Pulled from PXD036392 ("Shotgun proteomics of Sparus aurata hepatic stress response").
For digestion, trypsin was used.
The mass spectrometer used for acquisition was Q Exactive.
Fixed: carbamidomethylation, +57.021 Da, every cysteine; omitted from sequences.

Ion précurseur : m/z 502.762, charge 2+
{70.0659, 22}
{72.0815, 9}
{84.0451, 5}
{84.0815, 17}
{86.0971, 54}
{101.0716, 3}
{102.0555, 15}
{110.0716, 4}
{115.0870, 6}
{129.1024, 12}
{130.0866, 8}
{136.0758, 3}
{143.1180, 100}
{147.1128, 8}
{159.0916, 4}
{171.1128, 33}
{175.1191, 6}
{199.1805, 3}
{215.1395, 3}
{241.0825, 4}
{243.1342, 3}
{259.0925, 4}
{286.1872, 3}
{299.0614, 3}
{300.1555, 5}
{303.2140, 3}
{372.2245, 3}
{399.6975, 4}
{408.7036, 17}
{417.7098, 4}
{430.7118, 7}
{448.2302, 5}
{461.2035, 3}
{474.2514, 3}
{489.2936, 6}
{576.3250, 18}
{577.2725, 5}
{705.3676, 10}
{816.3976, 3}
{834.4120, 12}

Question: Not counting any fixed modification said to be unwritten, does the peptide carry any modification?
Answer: No modifications to list.

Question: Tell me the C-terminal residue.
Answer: K (lysine).

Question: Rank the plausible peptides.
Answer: GLEESWRK (very strong)

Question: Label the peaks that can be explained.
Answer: y1 147.1128; y2 303.2140; y3 489.2936; y4 576.3250; y5 705.3676; y6 834.4120; y6^2 417.7098; y7^2 474.2514; b2 171.1128; b3 300.1555; y1-H2O 129.1024; y1-NH3 130.0866; y2-NH3 286.1872; y6-H2O 816.3976; y6-H2O^2 408.7036; a2 143.1180; int. LE-CO 215.1395; int. EE-H2O 241.0825; int. LE 243.1342; int. EE 259.0925; immonium E-H2O 84.0451; immonium K-NH3 84.0815; immonium L/I 86.0971; immonium E 102.0555; immonium W 159.0916

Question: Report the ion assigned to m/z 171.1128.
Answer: The annotation at m/z 171.1128 is b2, which stands for the first 2 residues (GL), charge 1+.

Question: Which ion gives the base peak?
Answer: m/z: 143.1180 | Ion: a2 | Description: the first 2 residues (GL), charge 1+, minus CO

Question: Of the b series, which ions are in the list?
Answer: b2 and b3.

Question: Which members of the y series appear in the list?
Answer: y1, y2, y3, y4, y5, y6 and y7.